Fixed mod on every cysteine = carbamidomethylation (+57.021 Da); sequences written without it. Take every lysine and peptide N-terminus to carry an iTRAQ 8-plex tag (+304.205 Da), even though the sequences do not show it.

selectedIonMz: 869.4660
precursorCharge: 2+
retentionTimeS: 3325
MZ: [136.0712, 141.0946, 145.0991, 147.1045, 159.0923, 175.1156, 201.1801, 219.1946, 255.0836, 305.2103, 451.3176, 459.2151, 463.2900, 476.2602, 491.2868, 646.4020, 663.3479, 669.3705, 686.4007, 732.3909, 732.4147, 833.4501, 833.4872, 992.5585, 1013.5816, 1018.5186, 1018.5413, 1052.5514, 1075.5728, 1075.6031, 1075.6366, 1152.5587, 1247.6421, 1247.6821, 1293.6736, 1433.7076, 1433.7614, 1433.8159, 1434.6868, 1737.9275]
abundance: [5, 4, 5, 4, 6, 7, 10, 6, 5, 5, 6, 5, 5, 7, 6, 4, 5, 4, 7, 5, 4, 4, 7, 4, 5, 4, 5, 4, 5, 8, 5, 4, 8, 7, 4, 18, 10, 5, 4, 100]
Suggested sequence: WGDIEFPLPFGR
Confidence: good
Mods: only the fixed ones
Theoretical neutral mass: 1736.9193 Da
Cleavages seen: 5 of 11
Protein match: ATP citrate synthase (Ahy_A05g025243, A0A445D8E6)
Protein positions: 239-250
Peak assignments:
ion	m/z
imm W	159.0923
y1	175.1156
a1	463.2900
y4	476.2602
b1	491.2868
b3	663.3479
y6-NH3	669.3705
y6	686.4007
b6	1052.5514
y9	1075.6031
y11	1247.6421
precursor	1737.9275

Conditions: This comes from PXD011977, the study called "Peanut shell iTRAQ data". Species of origin: Arachis hypogaea. Sample conditions: run type: fraction series; material: shell; extract: high-pH reversed-phase peptide fraction; itraq channels: mixed treatment conditions. Peptides were produced with trypsin as the protease. Measured on TripleTOF 5600.